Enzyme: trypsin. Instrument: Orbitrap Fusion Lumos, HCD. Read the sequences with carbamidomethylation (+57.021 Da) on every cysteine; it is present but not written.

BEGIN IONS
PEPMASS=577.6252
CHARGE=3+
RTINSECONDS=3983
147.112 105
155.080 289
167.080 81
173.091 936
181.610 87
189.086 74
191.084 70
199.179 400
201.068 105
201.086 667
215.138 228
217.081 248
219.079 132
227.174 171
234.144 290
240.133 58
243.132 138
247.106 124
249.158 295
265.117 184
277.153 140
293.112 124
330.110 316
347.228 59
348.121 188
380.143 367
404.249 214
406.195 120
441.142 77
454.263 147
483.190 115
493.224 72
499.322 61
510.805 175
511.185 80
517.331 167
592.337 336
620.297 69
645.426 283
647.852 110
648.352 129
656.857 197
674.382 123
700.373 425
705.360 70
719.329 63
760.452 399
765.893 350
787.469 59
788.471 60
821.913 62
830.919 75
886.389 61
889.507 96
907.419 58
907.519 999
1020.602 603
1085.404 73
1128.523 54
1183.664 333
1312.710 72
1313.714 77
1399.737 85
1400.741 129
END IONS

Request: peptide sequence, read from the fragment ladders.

The precursor sits at m/z 577.6252 with charge 3+, so the neutral mass is 1729.854 Da.

y ions in order from the C-terminus, measured from water plus a proton (19.018):
y1 147.112: +128.094 = K
y2 234.144: +87.032 = S
y3 347.228: +113.084 = L/I
y4 404.249: +57.021 = G
y5 517.331: +113.082 = L/I
y6 645.426: +128.095 = K
y7 760.452: +115.026 = D
y8 907.519: +147.067 = F
y9 1020.602: +113.083 = L/I
y10 1183.664: +163.062 = Y
y11 1312.710: +129.046 = E
y12 1399.737: +87.027 = S
The whole peptide (MH+) lies 331.12 above the last y ion, matching a gap (residues unknown)

The steps fix [331.12 Da]SEYLFDKLGLSK, where a mass stands for residues that they leave open. L = Leu or Ile.

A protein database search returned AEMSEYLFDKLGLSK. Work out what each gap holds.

331.12 Da is AEM, whose residues add up to 331.120.
Total: 1729.860 Da calculated, 1729.854 Da from the precursor.

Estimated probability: 99%
Marked peaks: 147.112: y1+; 173.091: a2+; 189.086: internal SE-CO; 191.084: internal MS-CO; 201.068: internal MS-H2O; 201.086: b2+; 217.081: internal SE; 219.079: internal MS; 234.144: y2+; 249.158: internal YL-CO; 265.117: internal EY-CO; 277.153: internal YL; 293.112: internal EY; 330.110: internal EMS-H2O; 347.228: y3+; 348.121: internal EMS; 380.143: internal SEY; 404.249: y4+; 406.195: internal EYL; 454.263: y8++; 493.224: internal SEYL; 499.322: y5-H2O+; 510.805: y9++; 511.185: internal MSEY; 517.331: y5+; 592.337: y10++; 645.426: y6+; 647.852: y11-H2O++; 648.352: y11-H2O++ isotope; 656.857: y11++; 700.373: y12++; 760.452: y7+; 765.893: y13++; 889.507: y8-H2O+; 907.519: y8+; 1020.602: y9+; 1183.664: y10+; 1312.710: y11+; 1313.714: y11+ isotope; 1399.737: y12+; 1400.741: y12+ isotope